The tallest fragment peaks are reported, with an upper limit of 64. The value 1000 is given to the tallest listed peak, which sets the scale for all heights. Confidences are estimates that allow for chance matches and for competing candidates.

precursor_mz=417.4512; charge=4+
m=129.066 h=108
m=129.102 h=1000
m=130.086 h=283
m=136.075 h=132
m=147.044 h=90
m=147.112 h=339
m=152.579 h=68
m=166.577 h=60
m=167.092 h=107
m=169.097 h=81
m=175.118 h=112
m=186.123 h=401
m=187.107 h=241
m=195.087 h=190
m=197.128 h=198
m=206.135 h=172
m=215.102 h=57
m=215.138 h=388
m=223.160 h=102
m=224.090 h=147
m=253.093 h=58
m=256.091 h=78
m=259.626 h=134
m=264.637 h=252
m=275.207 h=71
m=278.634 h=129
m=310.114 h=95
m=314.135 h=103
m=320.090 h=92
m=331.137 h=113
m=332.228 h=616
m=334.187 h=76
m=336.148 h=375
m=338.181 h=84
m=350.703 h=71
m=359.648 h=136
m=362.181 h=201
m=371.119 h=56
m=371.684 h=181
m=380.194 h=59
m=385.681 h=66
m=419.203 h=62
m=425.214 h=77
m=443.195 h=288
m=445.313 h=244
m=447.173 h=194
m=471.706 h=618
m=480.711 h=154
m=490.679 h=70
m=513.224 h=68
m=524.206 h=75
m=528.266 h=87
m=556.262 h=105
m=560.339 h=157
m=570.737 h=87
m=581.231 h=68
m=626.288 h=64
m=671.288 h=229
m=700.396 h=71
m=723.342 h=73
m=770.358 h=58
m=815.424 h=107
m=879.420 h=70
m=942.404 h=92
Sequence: EIHGHDVDGM[Oxidation]DLGKK - high, 99%
Mods: oxidation on M10
Calculated monoisotopic mass: 1665.7781 Da
Precursor error: -1.4 ppm
Share of listed intensity explained: 70%
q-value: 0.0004
From protein: Myozenin-2 (Myoz2, Q9JJW5)
Residues the ladder does not order: E1-H3, G4-V7, D8-G9
Fragment assignments: {"y1": 147.112, "y2": 275.207, "y3": 332.228, "y4": 445.313, "y4(2+)": 223.160, "y5": 560.339, "y8": 879.420, "b3": 380.194, "b9(2+)": 480.711, "y1-H2O": 129.102, "y1-NH3": 130.086, "y7-CH4SO": 700.396, "y8-CH4SO": 815.424, "b3-H2O": 362.181, "b4-H2O": 419.203, "b5-H2O": 556.262, "b5-H2O(2+)": 278.634, "b6-H2O": 671.288, "b6-H2O(2+)": 336.148, "b7-H2O": 770.358, "b7-H2O(2+)": 385.681, "b8-H2O(2+)": 443.195, "b9-H2O": 942.404, "b9-H2O(2+)": 471.706, "a2": 215.138, "HG-CO internal": 167.092, "GK internal": 186.123, "DV-CO internal": 187.107, "HG internal": 195.087, "DV internal": 215.102, "HD internal": 253.093, "GHD internal": 310.114, "DGM[Oxidation] internal": 320.090, "HGHD internal": 447.173}

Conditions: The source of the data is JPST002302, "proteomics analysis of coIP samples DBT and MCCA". Source species: Mus musculus. Conditions of this sample: treatment: anti-MCCA antibody pull-down. The proteins were cleaved with trypsin. Instrument: Q Exactive (fragmentation by HCD).